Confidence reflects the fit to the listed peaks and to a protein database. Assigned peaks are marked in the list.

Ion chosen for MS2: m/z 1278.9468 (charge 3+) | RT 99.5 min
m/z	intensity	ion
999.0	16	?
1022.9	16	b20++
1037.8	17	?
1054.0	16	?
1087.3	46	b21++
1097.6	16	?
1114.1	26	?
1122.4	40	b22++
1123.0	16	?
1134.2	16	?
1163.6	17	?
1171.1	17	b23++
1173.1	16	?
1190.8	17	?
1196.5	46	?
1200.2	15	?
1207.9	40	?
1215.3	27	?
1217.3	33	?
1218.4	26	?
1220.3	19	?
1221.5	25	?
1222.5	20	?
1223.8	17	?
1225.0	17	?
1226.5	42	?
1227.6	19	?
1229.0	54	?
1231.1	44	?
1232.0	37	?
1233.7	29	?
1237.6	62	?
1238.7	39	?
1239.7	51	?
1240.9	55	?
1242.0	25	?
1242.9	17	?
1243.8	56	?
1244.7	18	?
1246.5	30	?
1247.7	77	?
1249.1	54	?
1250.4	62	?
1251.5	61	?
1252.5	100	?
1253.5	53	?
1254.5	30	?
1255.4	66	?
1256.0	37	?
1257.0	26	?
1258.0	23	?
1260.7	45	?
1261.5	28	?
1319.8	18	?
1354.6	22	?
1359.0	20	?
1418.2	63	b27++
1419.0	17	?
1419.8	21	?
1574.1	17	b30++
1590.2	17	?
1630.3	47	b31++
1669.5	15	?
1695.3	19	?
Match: DLPTAGLANVAATVM(ox)NFHGFEAPSDYEPTLIEVVDN selected as M+1
Match probability: 0.35

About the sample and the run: Protease for the digest: trypsin. Fragmentation method: CID. Low-resolution MS/MS; allow 0.5 m/z on fragment masses.